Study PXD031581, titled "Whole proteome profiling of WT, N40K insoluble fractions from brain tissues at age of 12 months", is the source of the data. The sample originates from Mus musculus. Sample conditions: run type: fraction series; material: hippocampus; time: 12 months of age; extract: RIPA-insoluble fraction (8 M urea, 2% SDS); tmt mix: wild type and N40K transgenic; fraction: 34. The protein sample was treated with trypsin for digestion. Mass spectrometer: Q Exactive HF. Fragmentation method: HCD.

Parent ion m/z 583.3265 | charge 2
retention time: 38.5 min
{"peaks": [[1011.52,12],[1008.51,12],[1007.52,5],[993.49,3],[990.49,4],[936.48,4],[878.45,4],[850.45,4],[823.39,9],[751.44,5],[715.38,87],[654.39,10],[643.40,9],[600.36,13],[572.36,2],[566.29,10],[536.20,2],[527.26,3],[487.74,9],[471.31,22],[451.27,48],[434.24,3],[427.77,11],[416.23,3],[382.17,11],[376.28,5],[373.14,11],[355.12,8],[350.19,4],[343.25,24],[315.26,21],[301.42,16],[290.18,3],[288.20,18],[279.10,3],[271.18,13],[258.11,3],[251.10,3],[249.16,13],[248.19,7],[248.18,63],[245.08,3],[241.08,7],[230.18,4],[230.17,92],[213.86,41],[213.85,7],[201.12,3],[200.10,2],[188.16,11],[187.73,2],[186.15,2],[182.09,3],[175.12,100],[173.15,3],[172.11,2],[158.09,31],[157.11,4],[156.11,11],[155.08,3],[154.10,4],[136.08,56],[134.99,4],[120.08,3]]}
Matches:
#1 (+229.16)-IQEDYLR	0.99
Mods: a TMT 6/10/11-plex tag on the N-terminus | Precursor mass error: +3.7 ppm | Share of listed intensity explained: 65% | Cleavages seen: 6 of 6 | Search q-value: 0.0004
Ion assignments: 136.08 (Y immonium), 157.11 (y1-18), 158.09 (y1-17), 175.12 (y1), 230.17 (cleaved tag), 245.08 (int ED), 251.10 (int DY-28), 258.11 (int QE), 271.18 (y2-17), 279.10 (int DY), 288.20 (y2), 315.26 (a1), 343.25 (b1), 355.12 (int QED-18), 373.14 (int QED), 434.24 (y3-17), 451.27 (y3), 471.31 (b2), 536.20 (int QEDY), 566.29 (y4), 572.36 (a3), 600.36 (b3), 715.38 (b4), 823.39 (y6), 850.45 (a5), 878.45 (b5)